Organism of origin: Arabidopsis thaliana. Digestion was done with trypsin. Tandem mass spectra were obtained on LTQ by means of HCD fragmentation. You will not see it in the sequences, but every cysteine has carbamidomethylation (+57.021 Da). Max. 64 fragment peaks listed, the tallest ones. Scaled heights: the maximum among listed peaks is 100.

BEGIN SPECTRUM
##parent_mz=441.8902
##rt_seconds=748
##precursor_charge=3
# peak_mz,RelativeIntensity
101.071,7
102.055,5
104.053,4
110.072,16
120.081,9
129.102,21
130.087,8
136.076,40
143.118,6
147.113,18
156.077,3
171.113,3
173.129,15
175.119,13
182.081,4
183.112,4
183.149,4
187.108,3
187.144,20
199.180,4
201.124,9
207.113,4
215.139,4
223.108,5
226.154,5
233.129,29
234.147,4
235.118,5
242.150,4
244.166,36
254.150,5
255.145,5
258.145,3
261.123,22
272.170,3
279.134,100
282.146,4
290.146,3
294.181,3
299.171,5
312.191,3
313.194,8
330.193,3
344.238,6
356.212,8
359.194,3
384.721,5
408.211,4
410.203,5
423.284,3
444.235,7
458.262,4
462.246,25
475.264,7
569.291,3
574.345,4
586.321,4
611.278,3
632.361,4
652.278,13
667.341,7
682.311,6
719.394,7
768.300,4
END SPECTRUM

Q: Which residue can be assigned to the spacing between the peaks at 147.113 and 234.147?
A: It works out to 87.034, which fits serine (S) (residue mass 87.032).

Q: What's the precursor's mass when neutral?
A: 1322.649 Da, where the mass equals 3 times (m/z − 1.00728).

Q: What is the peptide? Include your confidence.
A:
- HPLNPIDESSSK (99%)

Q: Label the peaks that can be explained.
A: 102.055: imm(E), 110.072: imm(H), 129.102: y1-H2O, 130.087: y1-NH3, 147.113: y1, 234.147: y2, 235.118: b2, 330.193: b3-H2O, 408.211: y4, 444.235: b4-H2O, 462.246: b4, 652.278: y6

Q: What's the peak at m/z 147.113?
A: The ion y1 gives the peak at m/z 147.113; it corresponds to the last residue (K), charge 1+.

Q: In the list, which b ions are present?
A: b2 and b4.

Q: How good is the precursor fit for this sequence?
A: The calculated m/z is 441.8895, so the error is +1.6 ppm.